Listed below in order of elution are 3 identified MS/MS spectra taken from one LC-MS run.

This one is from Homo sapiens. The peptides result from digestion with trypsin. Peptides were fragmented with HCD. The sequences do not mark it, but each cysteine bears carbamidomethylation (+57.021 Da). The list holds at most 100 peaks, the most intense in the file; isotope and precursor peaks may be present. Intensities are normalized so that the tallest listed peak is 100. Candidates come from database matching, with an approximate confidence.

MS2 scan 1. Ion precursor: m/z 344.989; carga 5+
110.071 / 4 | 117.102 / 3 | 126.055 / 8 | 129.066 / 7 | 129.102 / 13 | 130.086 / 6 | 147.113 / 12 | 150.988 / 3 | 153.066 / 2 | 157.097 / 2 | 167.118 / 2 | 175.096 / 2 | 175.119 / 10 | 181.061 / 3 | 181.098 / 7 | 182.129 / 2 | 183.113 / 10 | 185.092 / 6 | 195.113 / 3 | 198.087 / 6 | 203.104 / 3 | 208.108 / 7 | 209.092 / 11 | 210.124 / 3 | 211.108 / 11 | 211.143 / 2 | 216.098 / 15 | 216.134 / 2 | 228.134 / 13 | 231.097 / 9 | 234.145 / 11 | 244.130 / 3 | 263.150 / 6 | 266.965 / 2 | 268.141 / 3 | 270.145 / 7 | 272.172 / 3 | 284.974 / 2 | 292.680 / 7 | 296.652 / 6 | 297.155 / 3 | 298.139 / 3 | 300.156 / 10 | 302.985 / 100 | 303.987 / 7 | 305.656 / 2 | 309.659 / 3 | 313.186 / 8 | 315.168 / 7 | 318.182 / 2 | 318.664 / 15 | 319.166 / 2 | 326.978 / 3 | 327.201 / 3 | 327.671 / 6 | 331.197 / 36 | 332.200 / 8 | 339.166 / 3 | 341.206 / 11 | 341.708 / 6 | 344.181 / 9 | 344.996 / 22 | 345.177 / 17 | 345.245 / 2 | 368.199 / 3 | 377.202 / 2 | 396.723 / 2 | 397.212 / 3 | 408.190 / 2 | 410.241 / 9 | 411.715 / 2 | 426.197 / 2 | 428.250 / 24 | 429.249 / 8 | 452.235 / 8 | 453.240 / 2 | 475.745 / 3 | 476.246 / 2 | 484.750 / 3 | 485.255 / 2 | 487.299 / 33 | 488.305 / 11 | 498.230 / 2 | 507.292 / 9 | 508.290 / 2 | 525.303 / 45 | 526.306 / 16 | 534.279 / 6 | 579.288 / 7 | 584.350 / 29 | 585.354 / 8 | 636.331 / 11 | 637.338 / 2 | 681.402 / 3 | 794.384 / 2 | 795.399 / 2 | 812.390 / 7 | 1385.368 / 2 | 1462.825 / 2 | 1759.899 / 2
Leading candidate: RGTHTTVSQVQPPPSK as its M+1 isotope
Confidence: fairly high
Mods: none
Monoisotopic mass: 1718.9064 Da
From protein: NCK-interacting protein with SH3 domain (NCKIPSD, Q9NZQ3)
Peak annotations: 525.303 = y5+ | 331.197 = y3+ | 428.250 = y4+ | 526.306 = y5+ 13C | 318.664 = b6-H2O++ | 129.102 = y1-H2O+ | 147.113 = y1+ | 234.145 = y2+ | 636.331 = b6-H2O+ | 410.241 = y4-H2O+ | 507.292 = y5-H2O+ | 313.186 = y3-H2O+ | 332.200 = y3+ 13C | 452.235 = b4+ | 315.168 = int(VSQ) | 130.086 = y1-NH3+ | 263.150 = y5++ | 534.279 = b10++ | 327.671 = b6++ | 110.071 = immonium H | 484.750 = b9++ | 268.141 = b5-H2O++ | 475.745 = b9-H2O++ | 297.155 = int(VSQ-H2O) | 368.199 = b7-H2O++ | 411.715 = b8-H2O++ | 319.166 = b6-H2O++ 13C | 637.338 = b6-H2O+ 13C | 377.202 = b7++ | 216.134 = y2-H2O+ | 453.240 = b4+ 13C | 485.255 = b9++ 13C | 476.246 = b9-H2O++ 13C | 318.182 = y6-H2O++ | 157.097 = y3-H2O++

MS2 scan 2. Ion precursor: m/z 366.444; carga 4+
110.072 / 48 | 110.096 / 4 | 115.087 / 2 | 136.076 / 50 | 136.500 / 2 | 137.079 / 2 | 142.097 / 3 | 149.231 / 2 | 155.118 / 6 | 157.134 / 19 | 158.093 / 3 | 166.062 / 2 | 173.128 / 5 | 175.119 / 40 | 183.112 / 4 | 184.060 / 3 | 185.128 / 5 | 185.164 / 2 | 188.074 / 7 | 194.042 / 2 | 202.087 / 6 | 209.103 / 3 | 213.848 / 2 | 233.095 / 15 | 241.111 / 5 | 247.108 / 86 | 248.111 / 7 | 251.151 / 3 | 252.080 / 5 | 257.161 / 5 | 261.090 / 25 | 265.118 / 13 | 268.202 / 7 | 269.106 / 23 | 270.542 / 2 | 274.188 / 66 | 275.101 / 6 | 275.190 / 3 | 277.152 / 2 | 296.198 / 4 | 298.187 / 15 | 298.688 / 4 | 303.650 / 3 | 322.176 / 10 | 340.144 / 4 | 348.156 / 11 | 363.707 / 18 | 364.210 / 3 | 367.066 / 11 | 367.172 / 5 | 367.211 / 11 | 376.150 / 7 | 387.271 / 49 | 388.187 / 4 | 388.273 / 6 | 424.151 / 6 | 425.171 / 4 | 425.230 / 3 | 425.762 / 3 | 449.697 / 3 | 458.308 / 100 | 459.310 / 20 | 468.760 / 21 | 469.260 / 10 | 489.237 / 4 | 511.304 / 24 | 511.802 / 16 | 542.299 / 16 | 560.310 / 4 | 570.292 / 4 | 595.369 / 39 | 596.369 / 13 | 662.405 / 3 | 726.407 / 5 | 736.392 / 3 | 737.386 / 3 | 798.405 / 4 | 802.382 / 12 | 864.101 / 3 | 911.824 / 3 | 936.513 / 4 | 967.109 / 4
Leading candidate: MEYLSLMHAIVR
Confidence: high
Mods: none
Monoisotopic mass: 1461.7472 Da
From protein: NCK-interacting protein with SH3 domain (NCKIPSD, Q9NZQ3)
Peak annotations: 458.308 = y4+ | 274.188 = y2+ | 136.076 = immonium Y | 387.271 = y3+ | 110.072 = immonium H | 175.119 = y1+ | 595.369 = y5+ | 261.090 = b2+ | 511.304 = y9-H2O++ | 269.106 = int(MH) | 459.310 = y4+ 13C | 157.134 = int(AI-CO) | 363.707 = y6++ | 511.802 = y9-H2O++ 13C | 233.095 = a2+ | 298.187 = y5++ | 596.369 = y5+ 13C | 424.151 = b3+ | 388.273 = y3+ 13C | 257.161 = y2-NH3+ | 726.407 = y6+ | 241.111 = int(MH-CO) | 185.128 = int(AI) | 340.144 = int(MHA) | 298.688 = y5++ 13C | 158.093 = y1-NH3+ | 364.210 = y6++ 13C | 275.190 = y2+ 13C | 209.103 = int(HA) | 277.152 = int(YL) | 137.079 = immonium Y 13C

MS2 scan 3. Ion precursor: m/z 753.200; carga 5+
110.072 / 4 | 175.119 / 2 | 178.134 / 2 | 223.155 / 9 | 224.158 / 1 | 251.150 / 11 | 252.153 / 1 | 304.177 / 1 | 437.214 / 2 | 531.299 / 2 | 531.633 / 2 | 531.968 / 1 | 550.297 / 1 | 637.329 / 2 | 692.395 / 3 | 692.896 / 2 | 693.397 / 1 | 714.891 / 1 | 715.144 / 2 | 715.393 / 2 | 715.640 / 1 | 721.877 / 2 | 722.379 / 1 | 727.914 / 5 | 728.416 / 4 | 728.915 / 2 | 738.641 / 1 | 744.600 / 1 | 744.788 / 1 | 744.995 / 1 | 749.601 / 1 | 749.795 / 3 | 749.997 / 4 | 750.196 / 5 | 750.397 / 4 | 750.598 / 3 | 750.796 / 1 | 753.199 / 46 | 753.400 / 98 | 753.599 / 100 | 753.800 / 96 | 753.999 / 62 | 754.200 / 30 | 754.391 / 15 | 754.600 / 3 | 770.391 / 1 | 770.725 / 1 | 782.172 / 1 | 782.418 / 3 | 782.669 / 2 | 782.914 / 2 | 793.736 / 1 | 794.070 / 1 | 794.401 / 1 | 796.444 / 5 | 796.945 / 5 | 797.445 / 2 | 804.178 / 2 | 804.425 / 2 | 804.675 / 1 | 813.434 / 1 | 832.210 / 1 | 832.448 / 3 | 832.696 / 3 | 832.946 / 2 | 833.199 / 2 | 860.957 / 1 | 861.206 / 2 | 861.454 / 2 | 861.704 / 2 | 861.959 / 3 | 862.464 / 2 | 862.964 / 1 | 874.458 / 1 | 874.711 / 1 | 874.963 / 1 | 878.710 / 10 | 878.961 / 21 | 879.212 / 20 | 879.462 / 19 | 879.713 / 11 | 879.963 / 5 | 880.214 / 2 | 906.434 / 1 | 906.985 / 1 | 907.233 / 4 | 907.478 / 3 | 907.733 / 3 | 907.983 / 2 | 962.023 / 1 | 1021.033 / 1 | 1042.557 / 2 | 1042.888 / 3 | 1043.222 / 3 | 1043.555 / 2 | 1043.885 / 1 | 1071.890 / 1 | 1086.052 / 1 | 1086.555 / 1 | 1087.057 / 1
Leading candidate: HIADLSPGDKLRMEYLSLMHAIVRTTPYLQHR
Confidence: fairly high
Mods: none
Monoisotopic mass: 3760.9658 Da
From protein: NCK-interacting protein with SH3 domain (NCKIPSD, Q9NZQ3)
Peak annotations: 753.599 = parent^5 13C2 | 753.400 = parent^5 13C | 753.800 = parent^5 13C3 | 753.199 = parent^5 | 251.150 = b2+ | 223.155 = a2+ | 796.444 = y13++ | 796.945 = y13++ 13C | 727.914 = y12++ | 750.196 = parent-NH3^5 13C2 | 750.397 = parent-NH3^5 13C3 | 728.416 = y12++ 13C | 110.072 = immonium H | 749.997 = parent-NH3^5 13C | 749.795 = parent-NH3^5 | 1042.888 = y26+++ 13C | 1043.222 = y26+++ 13C2 | 861.959 = y14++ | 692.395 = y11++ | 531.299 = y13+++ | 797.445 = y13++ 13C2 | 1043.555 = y26+++ 13C3 | 531.633 = y13+++ 13C | 1042.557 = y26+++ | 728.915 = y12++ 13C2 | 437.214 = b4+ | 692.896 = y11++ 13C | 862.464 = y14++ 13C | 637.329 = b6+ | 175.119 = y1+ | 252.153 = b2+ 13C | 1086.555 = b19++ 13C | 813.434 = y6+ | 550.297 = b5+ | 749.601 = parent-H2O^5 | 794.070 = b21+++ 13C | 531.968 = y13+++ 13C2 | 304.177 = b3-H2O+ | 906.434 = b9+ | 962.023 = y16++ | 693.397 = y11++ 13C2 | 862.964 = y14++ 13C2 | 1087.057 = b19++ 13C2 | 224.158 = a2+ 13C | 793.736 = b21+++ | 1086.052 = b19++ | 794.401 = b21+++ 13C2